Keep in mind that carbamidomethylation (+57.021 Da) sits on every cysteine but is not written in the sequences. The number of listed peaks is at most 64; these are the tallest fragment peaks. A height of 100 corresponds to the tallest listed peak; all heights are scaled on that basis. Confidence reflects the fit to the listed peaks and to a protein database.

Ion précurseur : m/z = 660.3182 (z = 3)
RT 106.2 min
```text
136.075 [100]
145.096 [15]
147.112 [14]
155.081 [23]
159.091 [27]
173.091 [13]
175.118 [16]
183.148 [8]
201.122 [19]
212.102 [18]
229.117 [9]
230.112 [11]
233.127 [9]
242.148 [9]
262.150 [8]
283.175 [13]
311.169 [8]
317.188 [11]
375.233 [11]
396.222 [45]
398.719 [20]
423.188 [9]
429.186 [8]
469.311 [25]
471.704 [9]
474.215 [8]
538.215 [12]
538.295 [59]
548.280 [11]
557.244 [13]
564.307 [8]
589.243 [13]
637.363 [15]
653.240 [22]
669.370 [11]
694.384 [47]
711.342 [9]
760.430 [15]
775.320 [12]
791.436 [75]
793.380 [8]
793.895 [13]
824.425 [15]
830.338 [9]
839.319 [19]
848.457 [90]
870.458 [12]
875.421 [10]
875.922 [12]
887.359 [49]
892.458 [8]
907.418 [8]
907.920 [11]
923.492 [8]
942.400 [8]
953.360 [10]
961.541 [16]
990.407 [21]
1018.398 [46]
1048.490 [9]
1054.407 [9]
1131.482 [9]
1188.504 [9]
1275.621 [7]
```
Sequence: SGFHQSADGMLGPGVYLSR
Estimated probability: 99%
Chemical formula: C86H131N25O27S; Calculated monoisotopic mass: 1977.9367 Da; Protein's organism: Sparus aurata
Ion assignments:
- 175.118: y1+
- 262.150: y2+
- 375.233: y3+
- 538.295: y4+
- 637.363: y5+
- 694.384: y6+
- 791.436: y7+
- 396.222: y7++
- 848.457: y8+
- 961.541: y9+
- 429.186: b4+
- 557.244: b5+
- 830.338: b8+
- 887.359: b9+
- 1018.398: b10+
- 1131.482: b11+
- 1188.504: b12+
- 990.407: a10+
- 155.081: int GP
- 201.122: int LS
- 212.102: int GPG
- 311.169: int GPGV
- 136.075: imm. Y

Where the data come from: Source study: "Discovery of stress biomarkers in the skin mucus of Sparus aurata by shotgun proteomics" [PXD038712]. Sample source (organism): Sparus aurata. Experimental condition: material: skin mucus; treatment: hypoxia. The digest was prepared with trypsin. Mass spectrometer: Q Exactive.